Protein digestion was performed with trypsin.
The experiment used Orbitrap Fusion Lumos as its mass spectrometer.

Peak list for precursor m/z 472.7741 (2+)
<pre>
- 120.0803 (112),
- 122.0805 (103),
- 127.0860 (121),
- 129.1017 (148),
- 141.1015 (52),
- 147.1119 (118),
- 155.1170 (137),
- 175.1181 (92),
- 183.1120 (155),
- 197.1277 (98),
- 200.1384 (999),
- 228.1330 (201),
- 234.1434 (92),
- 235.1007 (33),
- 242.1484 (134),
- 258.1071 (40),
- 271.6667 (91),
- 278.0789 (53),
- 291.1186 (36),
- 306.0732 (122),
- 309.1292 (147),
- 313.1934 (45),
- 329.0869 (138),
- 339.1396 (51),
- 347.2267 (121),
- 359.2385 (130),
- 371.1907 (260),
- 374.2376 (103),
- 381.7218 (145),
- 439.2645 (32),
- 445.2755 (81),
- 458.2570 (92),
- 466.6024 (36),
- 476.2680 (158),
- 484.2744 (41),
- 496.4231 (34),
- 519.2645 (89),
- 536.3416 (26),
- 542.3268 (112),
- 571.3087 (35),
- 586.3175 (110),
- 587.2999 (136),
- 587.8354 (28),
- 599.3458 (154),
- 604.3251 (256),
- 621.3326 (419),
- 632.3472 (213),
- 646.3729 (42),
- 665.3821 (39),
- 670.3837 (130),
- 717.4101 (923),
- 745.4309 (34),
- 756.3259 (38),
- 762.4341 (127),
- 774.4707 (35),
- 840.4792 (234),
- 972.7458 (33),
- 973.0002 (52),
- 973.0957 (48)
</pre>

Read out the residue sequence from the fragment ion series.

From precursor m/z 472.7741 and charge 2+, the neutral mass comes to 943.534 Da.

y-ion series, C-terminus onward, starting at 19.018 (water plus a proton):
y1 147.1119: +128.0941 = K
y2 234.1434: +87.0315 = S
y3 347.2267: +113.0833 = L/I
y4 476.2680: +129.0413 = E
y5 604.3251: +128.0571 = Q
y6 717.4101: +113.0850 = L/I
From the last y ion up to MH+: 227.13 = a mass that would fit A + R, or L/I + N, or Q + V

Combined: [227.13]LQELSK. These steps give only the mass of each gap. Read L as L or I.

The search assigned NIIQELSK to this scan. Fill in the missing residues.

NI weighs 227.127, for the gap of 227.13.
The whole peptide comes to 943.534 Da, against 943.534 measured.

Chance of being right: 99%
Identified fragments: 147.1119 y1, 234.1434 y2, 347.2267 y3, 476.2680 y4, 604.3251 y5, 717.4101 y6, 228.1330 b2, 129.1017 y1-H2O, 458.2570 y4-H2O, 586.3175 y5-H2O, 587.2999 y5-NH3, 200.1384 a2, 242.1484 internal IQ, 258.1071 internal QE, 371.1907 internal IQE, 484.2744 internal IIQE
Probably co-isolated: NGHPILLAGPAGLGK, charge 3, m/z 472.28; its peaks: 309.1292 b3, 374.2376 y4, 445.2755 y5, 519.2645 b5, 542.3268 y6, 599.3458 y7, 632.3472 b6, 670.3837 y8, 745.4309 b7